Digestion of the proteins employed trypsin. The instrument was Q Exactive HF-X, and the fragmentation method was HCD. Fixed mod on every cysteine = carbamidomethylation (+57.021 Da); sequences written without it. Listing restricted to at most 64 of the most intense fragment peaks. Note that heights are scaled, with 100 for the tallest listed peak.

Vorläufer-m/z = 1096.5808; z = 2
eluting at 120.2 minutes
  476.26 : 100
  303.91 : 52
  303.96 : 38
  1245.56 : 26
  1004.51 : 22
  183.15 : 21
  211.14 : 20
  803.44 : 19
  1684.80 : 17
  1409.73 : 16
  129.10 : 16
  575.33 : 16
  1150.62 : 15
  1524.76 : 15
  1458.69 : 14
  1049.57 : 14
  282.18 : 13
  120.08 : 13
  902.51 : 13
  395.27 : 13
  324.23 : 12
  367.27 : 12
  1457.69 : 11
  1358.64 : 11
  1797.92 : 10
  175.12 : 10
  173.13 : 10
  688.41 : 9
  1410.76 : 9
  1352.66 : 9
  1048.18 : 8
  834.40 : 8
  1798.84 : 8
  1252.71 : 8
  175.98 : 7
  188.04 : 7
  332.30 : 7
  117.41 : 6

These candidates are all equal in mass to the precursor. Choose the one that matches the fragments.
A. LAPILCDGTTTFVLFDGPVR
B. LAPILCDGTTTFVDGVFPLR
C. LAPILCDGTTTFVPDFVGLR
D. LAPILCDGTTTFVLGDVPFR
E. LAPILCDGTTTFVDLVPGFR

Answer: E
Matched b and y fragment ions: 11 for A, 12 for B, 11 for C, 11 for D and 14 for E.

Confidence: near certain
Peaks accounted for:
y1 175.12
y4 476.26
y5 575.33
y6 688.41
y7 803.44
y8 902.51
y9 1049.57
y10 1150.62
y13 1409.73
y14 1524.76
y15 1684.80
y18 2+ 1004.51
b3 282.18
b4 395.27
y15-NH3 2+ 834.40
a4 367.27
PI-CO internal 183.15
PI internal 211.14
PIL internal 324.23
imm(F) 120.08